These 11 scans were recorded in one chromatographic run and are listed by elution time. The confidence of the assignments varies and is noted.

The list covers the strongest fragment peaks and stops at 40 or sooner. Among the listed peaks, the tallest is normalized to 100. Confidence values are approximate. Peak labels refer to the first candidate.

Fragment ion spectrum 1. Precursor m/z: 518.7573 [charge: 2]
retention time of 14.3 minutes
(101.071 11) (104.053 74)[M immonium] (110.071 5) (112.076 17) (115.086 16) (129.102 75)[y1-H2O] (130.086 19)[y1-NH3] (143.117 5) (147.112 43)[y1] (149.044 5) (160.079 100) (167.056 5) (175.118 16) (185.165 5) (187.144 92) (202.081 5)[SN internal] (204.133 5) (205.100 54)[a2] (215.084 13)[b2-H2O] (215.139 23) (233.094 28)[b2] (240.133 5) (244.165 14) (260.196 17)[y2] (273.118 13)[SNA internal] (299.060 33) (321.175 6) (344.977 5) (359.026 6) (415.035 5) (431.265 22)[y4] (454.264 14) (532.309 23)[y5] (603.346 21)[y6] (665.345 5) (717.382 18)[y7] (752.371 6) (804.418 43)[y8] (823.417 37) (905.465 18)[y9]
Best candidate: MTSNATGNLK 0.75
Neutral mass: 1035.500 Da

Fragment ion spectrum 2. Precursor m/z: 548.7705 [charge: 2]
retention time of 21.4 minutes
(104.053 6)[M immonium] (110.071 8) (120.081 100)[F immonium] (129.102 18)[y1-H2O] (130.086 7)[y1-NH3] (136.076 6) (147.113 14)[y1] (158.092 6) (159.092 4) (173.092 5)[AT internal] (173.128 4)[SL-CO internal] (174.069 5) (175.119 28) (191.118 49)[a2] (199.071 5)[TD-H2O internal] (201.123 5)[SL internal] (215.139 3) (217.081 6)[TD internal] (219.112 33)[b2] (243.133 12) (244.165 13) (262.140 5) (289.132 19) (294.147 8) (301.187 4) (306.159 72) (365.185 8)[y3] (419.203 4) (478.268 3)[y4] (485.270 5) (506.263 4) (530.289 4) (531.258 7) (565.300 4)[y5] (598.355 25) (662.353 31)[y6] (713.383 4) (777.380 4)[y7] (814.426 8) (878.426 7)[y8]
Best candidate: FATDPSLSMK 0.60 or FATDPSLAM[+15.9949]K 0.30
More than one peptide fits the precursor and some of the fragments.
Neutral mass: 1095.526 Da

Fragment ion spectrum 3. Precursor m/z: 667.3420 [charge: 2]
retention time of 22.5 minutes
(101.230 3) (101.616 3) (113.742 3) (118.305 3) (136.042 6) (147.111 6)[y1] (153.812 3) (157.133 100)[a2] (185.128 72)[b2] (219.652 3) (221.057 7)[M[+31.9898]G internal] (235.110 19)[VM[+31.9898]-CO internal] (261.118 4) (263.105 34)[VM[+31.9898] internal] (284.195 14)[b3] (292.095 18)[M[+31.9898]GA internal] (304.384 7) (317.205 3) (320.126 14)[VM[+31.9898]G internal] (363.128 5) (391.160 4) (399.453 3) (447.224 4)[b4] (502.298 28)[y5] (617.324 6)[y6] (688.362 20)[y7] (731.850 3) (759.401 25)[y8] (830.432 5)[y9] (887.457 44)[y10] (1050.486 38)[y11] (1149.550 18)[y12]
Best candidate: AIVM[+31.9898]GAAADGNALK 0.90
Backbone bonds with an ion: 9 of 13; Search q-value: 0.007; Neutral mass: 1332.669 Da

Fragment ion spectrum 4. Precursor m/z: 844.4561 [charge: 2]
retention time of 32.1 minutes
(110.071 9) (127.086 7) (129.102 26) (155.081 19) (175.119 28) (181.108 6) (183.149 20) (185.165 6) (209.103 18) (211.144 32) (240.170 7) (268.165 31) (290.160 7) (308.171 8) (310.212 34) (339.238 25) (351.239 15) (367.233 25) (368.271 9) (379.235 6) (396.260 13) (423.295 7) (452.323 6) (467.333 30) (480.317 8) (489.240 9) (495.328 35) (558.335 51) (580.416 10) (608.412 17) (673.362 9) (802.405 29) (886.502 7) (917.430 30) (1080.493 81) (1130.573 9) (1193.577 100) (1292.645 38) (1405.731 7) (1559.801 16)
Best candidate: no reliable match
Neutral mass: 1686.898 Da

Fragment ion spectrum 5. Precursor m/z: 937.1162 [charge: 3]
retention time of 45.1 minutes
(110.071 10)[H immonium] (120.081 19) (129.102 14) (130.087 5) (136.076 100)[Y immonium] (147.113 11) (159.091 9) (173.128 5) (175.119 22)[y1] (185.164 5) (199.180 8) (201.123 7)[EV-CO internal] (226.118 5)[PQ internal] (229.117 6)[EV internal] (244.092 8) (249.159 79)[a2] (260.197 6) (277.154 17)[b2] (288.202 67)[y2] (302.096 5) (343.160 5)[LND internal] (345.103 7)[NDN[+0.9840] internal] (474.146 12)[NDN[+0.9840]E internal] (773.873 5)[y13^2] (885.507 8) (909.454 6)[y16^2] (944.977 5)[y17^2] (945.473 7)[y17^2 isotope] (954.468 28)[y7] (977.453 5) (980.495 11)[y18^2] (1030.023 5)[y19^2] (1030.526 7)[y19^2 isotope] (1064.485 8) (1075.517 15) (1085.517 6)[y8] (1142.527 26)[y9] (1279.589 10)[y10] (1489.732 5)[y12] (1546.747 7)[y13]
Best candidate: YLNDN[+0.9840]EVAATGLGPLHGMPQYYDLR isolated at M+1 0.40 or YLN[+0.9840]DNEVAATGLGPLHGMPQYYDLR isolated at M+1 0.40 or YLNDNEVAATGLGPLHGMPQYYDLR isolated at M+2 0.10
The 1 Da shift has two readings: isotope or deamidation.
Neutral mass: 2808.327 Da (M+1 peak)

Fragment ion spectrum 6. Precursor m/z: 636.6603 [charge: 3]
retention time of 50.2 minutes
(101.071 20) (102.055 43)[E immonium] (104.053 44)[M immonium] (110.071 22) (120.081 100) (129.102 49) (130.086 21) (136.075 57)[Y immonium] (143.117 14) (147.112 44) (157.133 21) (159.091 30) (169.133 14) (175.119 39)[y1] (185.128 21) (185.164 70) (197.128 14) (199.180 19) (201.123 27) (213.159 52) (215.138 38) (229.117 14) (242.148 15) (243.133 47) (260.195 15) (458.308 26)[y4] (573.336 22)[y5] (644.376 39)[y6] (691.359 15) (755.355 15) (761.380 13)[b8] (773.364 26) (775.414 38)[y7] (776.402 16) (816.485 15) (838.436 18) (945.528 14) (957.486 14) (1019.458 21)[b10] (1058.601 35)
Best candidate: IPSVYGGSEEIMADLAVR isolated at M+1 0.90
Backbone bonds with an ion: 7 of 17; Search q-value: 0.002; Neutral mass: 1906.959 Da (M+1 peak)

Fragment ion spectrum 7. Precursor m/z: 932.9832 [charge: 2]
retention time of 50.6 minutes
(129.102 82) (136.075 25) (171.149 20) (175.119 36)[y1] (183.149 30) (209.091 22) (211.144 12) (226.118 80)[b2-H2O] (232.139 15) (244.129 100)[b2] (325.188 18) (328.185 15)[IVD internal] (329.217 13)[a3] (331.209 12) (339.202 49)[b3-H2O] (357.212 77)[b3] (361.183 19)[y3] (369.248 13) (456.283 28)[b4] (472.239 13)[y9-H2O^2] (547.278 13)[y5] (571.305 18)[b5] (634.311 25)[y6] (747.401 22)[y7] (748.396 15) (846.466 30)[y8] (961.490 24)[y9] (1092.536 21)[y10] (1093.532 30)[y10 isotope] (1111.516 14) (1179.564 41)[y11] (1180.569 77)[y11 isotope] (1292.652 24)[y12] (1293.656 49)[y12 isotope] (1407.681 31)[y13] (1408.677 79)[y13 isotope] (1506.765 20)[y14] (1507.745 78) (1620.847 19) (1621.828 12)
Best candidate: DKIVDLSMDVLSSVGER isolated at M+2 0.99
Backbone bonds with an ion: 13 of 16; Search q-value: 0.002; Neutral mass: 1863.952 Da (M+2 peak)

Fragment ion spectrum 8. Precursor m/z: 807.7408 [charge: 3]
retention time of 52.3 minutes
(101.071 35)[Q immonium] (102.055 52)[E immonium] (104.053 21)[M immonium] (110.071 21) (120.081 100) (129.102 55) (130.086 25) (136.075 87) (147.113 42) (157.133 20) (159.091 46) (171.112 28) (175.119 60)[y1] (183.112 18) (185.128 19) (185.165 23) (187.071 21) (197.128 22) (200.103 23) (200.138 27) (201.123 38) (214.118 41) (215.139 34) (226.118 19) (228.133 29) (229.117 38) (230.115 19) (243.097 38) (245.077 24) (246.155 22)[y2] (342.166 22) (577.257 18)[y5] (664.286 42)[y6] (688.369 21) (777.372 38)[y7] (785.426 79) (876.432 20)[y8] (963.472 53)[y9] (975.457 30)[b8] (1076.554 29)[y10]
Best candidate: M[+15.9949]RQEELTAVAQAISVLSSDEAR isolated at M+1 0.90
Backbone bonds with an ion: 9 of 21; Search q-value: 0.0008; Neutral mass: 2420.201 Da (M+1 peak)

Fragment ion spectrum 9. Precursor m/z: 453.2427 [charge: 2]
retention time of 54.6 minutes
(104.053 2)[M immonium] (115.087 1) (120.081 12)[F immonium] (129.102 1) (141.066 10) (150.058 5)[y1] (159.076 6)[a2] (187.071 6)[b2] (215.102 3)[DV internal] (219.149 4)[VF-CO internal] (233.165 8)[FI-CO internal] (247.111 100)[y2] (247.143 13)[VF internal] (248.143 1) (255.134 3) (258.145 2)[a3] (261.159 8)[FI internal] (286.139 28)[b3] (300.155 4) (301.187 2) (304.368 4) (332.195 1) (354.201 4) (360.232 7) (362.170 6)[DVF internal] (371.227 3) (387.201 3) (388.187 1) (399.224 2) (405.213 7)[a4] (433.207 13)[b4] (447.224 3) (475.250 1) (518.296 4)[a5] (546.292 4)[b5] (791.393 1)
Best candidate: ADVFIIPM 0.99
Backbone bonds with an ion: 6 of 7; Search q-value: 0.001; Neutral mass: 904.471 Da; Specificity: one end was not made by the enzyme

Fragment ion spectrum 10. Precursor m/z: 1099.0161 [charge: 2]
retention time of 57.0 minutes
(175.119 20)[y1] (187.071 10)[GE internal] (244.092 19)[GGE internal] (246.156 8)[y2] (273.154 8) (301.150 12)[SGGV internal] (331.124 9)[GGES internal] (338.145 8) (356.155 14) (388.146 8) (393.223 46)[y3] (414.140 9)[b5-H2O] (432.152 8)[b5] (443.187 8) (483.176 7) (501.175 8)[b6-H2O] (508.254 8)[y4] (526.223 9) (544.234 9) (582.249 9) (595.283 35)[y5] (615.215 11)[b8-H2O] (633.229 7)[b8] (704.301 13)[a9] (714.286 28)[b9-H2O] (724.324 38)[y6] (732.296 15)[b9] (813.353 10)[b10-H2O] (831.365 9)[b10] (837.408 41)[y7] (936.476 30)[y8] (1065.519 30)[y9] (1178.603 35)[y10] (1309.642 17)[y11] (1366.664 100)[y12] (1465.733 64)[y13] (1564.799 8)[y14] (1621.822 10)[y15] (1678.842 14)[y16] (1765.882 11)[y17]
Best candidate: GMGGESGGVVGMLEVIESDFAR 0.75
Neutral mass: 2196.018 Da

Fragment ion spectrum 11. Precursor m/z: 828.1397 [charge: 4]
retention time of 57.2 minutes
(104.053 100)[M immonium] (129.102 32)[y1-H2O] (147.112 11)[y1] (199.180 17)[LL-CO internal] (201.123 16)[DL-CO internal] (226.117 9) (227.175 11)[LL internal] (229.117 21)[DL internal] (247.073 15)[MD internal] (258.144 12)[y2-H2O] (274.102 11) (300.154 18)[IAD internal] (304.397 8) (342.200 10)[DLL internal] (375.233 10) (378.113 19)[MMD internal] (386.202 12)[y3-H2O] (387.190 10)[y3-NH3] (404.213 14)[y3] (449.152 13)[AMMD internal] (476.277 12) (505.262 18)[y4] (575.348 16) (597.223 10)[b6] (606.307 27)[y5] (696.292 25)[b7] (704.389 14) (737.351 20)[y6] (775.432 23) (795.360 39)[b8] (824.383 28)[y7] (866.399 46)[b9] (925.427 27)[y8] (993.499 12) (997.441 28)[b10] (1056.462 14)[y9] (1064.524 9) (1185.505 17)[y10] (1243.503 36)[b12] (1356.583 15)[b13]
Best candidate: SEEHGGVVAMMDLLIADLDKEMTSMTTQEK 0.75
Neutral mass: 3308.530 Da

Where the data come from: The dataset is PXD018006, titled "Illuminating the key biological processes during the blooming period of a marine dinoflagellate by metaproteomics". Source species: Prorocentrum donghaiense. Sample conditions: material: cells (field phytoplankton); setting: coastal sea, dinoflagellate bloom area; extract: tryptic peptides, high-pH reversed-phase fraction. Digestion protease: trypsin. Fragment spectra were generated by HCD and measured on Q Exactive HF.